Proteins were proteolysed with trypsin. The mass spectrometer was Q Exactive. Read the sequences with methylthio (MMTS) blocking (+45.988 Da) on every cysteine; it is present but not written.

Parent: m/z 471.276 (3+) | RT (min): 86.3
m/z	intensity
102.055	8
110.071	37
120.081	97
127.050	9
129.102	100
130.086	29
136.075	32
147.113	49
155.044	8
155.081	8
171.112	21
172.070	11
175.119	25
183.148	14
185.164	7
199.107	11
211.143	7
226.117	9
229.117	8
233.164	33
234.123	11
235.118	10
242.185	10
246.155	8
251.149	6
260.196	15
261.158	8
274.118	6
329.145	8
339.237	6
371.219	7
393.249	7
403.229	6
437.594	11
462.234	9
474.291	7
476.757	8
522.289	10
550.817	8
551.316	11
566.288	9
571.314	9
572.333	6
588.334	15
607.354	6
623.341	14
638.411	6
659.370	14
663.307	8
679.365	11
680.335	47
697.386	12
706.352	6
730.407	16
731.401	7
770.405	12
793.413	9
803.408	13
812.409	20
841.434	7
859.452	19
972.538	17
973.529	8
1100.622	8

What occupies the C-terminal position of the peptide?
It is lysine (K).

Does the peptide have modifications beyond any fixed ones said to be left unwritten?
No modifications to list.

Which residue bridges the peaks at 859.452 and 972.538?
For a gap of 113.086, the match is leucine or isoleucine (L/I), with residue mass 113.084.

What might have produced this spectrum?
TPLKIEAANDVIK
Confidence in the match: 99%
Lower-ranked matches: none

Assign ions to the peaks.
147.113 is y1 +K, 260.196 is y2 +I, 474.291 is y4 +DV, 588.334 is y5 +N, 659.370 is y6 +A, 730.407 is y7 +A, 859.452 is y8 +E, 972.538 is y9 +I, 1100.622 is y10 +K, 550.817 is y10++, 607.354 is y11++ +L, 437.594 is y12+++ +P, 199.107 is b2 +TP, 129.102 is y1-H2O, 130.086 is y1-NH3, 242.185 is y2-H2O, 841.434 is y8-H2O, 171.112 is a2, 329.145 is internal-NDV, 339.237 is internal-PLK, 102.055 is imm(E)
Likely co-fragmented peptide: FLNYIDR (2+, m/z 470.75): 175.119 is y1, 261.158 is b2, 403.229 is y3, 566.288 is y4, 680.335 is y5, 793.413 is y6